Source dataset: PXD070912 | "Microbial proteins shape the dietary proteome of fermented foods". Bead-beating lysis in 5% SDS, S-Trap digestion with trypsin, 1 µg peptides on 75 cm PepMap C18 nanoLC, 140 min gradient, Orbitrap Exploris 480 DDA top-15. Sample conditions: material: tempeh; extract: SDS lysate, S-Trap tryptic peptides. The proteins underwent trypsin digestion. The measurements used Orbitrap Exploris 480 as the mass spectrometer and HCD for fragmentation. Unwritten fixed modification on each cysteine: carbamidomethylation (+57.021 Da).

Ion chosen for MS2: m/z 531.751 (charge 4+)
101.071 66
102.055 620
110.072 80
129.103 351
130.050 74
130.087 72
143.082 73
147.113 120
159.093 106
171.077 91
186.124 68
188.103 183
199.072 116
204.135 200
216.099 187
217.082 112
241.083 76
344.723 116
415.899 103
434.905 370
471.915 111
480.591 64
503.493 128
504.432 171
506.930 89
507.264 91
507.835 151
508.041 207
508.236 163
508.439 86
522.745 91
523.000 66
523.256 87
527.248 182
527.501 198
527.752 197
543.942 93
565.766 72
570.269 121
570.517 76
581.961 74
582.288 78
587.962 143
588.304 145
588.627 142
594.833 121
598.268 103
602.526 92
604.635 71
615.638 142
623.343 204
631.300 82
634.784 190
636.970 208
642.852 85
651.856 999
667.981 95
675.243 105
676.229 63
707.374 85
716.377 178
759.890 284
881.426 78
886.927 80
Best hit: NTM(ox)GGESEGGGGKEEGKSVIGK, probability 0.90
Intensity explained: 63% | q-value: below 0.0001 | Precursor neutral mass: 2122.975 Da | Order not shown by the fragments: N1-T2, G4-E6, G11-E15, G16-I20
Explained peaks:
651.856 y14^2
102.055 imm(E)
434.905 y14^3
129.103 y1-H2O
759.890 y16^2
636.970 y20^3
623.343 y13^2
204.135 y2
527.501 parent-NH3^4
527.752 parent-NH3^4 isotope
216.099 b2
188.103 a2
527.248 parent-H2O^4
716.377 y15^2
587.962 y19^3
594.833 y12^2
147.113 y1
199.072 b2-NH3
344.723 y7^2
217.082 internal ES
675.243 b7-H2O
415.899 y13^3
507.264 y16^3 isotope
506.930 y16^3
707.374 y15-H2O^2
642.852 y14-H2O^2
881.426 y19^2
130.087 y1-NH3
186.124 y2-H2O
676.229 b7-NH3